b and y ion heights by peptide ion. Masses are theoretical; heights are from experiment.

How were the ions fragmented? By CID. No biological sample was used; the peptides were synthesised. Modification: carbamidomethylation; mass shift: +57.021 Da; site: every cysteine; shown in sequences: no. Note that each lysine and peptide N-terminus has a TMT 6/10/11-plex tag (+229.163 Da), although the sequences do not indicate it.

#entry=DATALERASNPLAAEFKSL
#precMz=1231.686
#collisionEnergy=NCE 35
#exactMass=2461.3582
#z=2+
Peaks
345.197/1 b1|416.234/1 b2
517.282/2 b3|572.812/1 b9(2+)
576.392/4 y3|588.319/4 b4
701.403/5 b5|723.460/14 y4
734.901/1 b12(2+)|770.420/2 b13(2+)
805.939/2 b14(2+)|816.967/6 y13(2+)
830.446/7 b6|852.503/8 y5
870.460/5 b15(2+)|923.540/14 y6
938.031/3 y15(2+)|943.994/3 b16(2+)
973.549/5 y16(2+)|986.547/7 b7
994.577/10 y7|1057.584/4 b8
1059.591/100 y18(2+)|1107.661/2 y8
1122.623/26 b17(2+)|1144.616/11 b9
1166.139/23 b18(2+)|1204.714/23 y9
1258.659/12 b10|1318.757/4 y10
1405.789/5 y11|1468.796/3 b12
1476.826/7 y12|1539.833/6 b13
1610.870/4 b14|1632.927/2 y13
1739.913/8 b15|1761.970/1 y14
1886.981/2 b16|1946.091/1 y16

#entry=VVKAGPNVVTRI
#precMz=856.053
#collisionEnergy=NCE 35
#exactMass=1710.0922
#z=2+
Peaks
329.239/21 b1|389.251/4 y3
428.307/15 b2|488.319/8 y4
505.842/3 b6(2+)|562.863/33 b7(2+)
587.388/5 y5|612.397/55 b8(2+)
642.404/15 y10(2+)|661.932/40 b9(2+)
691.938/31 y11(2+)|701.430/2 y6
712.456/28 b10(2+)|785.565/72 b3
790.506/100 b11(2+)|798.483/39 y7
856.602/2 b4|913.624/24 b5
926.542/56 y9|1010.676/1 b6
1124.719/11 b7|1223.788/14 b8
1283.800/30 y10|1322.856/13 b9
1382.868/42 y11|1423.904/7 b10

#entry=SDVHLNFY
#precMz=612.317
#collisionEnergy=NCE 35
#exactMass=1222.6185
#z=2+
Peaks
329.150/4 y2|334.682/8 b4(2+)
391.224/8 b5(2+)|432.229/21 b2
443.193/3 y3|448.245/68 b6(2+)
521.780/100 b7(2+)|531.298/12 b3
556.277/3 y4|668.357/10 b4
693.336/2 y5|781.441/14 b5
792.404/7 y6|895.484/2 b6

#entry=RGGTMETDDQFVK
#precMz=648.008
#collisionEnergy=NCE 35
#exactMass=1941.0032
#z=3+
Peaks
366.705/3 b5(2+)|376.276/18 y1
431.226/8 b6(2+)|475.344/23 y2
481.750/3 b7(2+)|539.263/49 b8(2+)
541.290/3 y7(2+)|596.777/100 b9(2+)
622.413/23 y3|660.806/23 b10(2+)
721.855/3 y10(2+)|732.402/5 b5
734.340/31 b11(2+)|750.471/23 y4
783.875/8 b12(2+)|861.445/8 b6
865.498/15 y5|962.493/5 b7

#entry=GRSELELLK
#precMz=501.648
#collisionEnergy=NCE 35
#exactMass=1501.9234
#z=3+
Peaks
222.150/7 b2(2+)|245.184/7 y2(2+)
265.666/5 b3(2+)|287.192/6 b1
301.726/4 y3(2+)|330.187/27 b4(2+)
366.247/2 y4(2+)|376.276/51 y1
386.729/17 b5(2+)|422.789/11 y5(2+)
443.293/9 b2|451.251/100 b6(2+)
487.310/28 y6(2+)|489.360/60 y2
507.793/21 b7(2+)|530.325/2 b3
530.826/2 y7(2+)|564.335/28 b8(2+)
602.444/48 y3|608.877/5 y8(2+)
659.367/5 b4|731.486/11 y4
772.451/4 b5|844.570/16 y5
901.494/6 b6|973.613/1 y6
1014.578/4 b7|1060.645/1 y7
1127.662/4 b8

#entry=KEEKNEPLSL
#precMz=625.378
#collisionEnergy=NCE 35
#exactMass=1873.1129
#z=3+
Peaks
219.134/4 y2|294.218/4 b1(2+)
358.739/13 b2(2+)|423.260/13 b3(2+)
429.271/12 y4|515.311/90 y7(2+)
558.313/2 y5|601.889/12 b4(2+)
644.353/10 y9(2+)|658.911/15 b5(2+)
723.432/100 b6(2+)|771.958/8 b7(2+)
828.500/35 b8(2+)|845.513/2 b3
872.016/4 b9(2+)|1029.614/4 y7
1158.657/2 y8

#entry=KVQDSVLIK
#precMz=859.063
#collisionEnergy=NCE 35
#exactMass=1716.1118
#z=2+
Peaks
376.276/42 y1|465.295/9 b4(2+)
489.360/20 y2|508.811/5 b5(2+)
558.345/12 b6(2+)|587.428/29 b1
602.444/23 y3|614.887/19 b7(2+)
671.429/9 b8(2+)|686.497/13 b2
701.512/6 y4|788.544/92 y5
814.555/13 b3|903.571/10 y6
929.582/100 b4|1016.614/9 b5
1031.630/13 y7|1115.682/18 b6
1130.698/22 y8|1228.767/31 b7
1341.851/35 b8

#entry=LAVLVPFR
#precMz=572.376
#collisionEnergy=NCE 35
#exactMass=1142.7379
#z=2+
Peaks
175.119/11 y1|316.200/2 y5(2+)
322.187/1 y2|343.254/37 b1
401.253/1 y7(2+)|414.291/31 b2
419.240/27 y3|513.360/34 b3
518.309/15 y4|626.444/55 b4
631.393/31 y5|725.512/100 b5
730.461/28 y6|801.498/72 y7
822.565/2 b6|969.633/18 b7

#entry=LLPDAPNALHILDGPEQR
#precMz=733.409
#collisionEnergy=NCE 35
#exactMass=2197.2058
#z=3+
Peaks
303.178/7 y2|343.254/8 b1
351.164/1 y6(2+)|456.338/12 b2
529.273/5 y4|532.778/16 y9(2+)
586.294/95 y5|589.320/5 y10(2+)
624.838/3 y11(2+)|636.369/84 b10(2+)
668.418/63 b4|681.860/2 y12(2+)
692.911/56 b11(2+)|701.321/26 y6
739.455/20 b5|749.453/16 b12(2+)
765.905/55 y14(2+)|806.967/100 b13(2+)
814.405/53 y7|835.477/7 b14(2+)
836.508/2 b6|871.945/9 y16(2+)
927.489/39 y8|928.487/20 y17(2+)
948.525/16 b16(2+)|950.551/4 b7
1012.554/9 b17(2+)|1021.588/16 b8
1064.548/21 y9|1134.672/32 b9
1177.632/2 y10